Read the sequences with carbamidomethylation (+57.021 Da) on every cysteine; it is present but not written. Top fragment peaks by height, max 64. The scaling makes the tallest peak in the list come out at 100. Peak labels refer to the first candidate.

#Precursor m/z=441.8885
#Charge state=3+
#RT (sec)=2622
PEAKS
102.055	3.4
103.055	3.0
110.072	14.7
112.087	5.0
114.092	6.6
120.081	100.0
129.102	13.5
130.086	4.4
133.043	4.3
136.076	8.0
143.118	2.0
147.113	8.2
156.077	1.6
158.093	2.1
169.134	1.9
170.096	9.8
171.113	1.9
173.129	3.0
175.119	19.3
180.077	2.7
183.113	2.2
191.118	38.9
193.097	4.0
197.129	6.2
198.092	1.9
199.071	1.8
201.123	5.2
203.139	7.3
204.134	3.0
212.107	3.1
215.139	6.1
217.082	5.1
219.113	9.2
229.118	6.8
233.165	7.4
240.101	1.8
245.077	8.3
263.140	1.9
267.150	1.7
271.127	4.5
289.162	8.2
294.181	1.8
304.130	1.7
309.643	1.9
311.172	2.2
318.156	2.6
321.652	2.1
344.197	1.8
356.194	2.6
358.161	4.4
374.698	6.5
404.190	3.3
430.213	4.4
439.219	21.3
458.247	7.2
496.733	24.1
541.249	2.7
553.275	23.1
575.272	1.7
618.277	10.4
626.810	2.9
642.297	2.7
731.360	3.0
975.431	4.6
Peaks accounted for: y1 at 175.119, y5(2+) at 318.156, y6(2+) at 374.698, y7(2+) at 439.219, y8(2+) at 496.733, y9(2+) at 553.275, y10(2+) at 626.810, b2 at 219.113, b10(2+) at 575.272, y1-NH3 at 158.093, y4-NH3 at 458.247, y5-NH3 at 618.277, y5-NH3(2+) at 309.643, y6-NH3 at 731.360, y7-H2O(2+) at 430.213, b9-H2O at 975.431, a2 at 191.118, internal-ID-CO at 201.123, internal-DE-CO at 217.082, internal-ID at 229.118, internal-DE at 245.077, internal-IDE at 358.161, E immonium at 102.055, R-NH3 immonium at 112.087, F immonium at 120.081, C(cam) immonium at 133.043
Top hit: AFIDELCGSRR (secure)
Monoisotopic mass: 1322.6401 Da
Mass error: +2.7 ppm
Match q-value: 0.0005
From protein: Extracellular matrix protein 1 (ECM1, F6QYS3)
Residues: 489-499
Organism: Equus caballus
Measured neutral mass: 1322.644 Da
Specificity: one end was not made by the enzyme

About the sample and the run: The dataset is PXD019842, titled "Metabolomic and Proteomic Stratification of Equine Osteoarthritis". The biological source of the sample is Equus caballus. Sample details: material: synovial fluid; extract: ProteoMiner depleted. Proteins were subjected to digestion with trypsin. Data acquired on Q Exactive.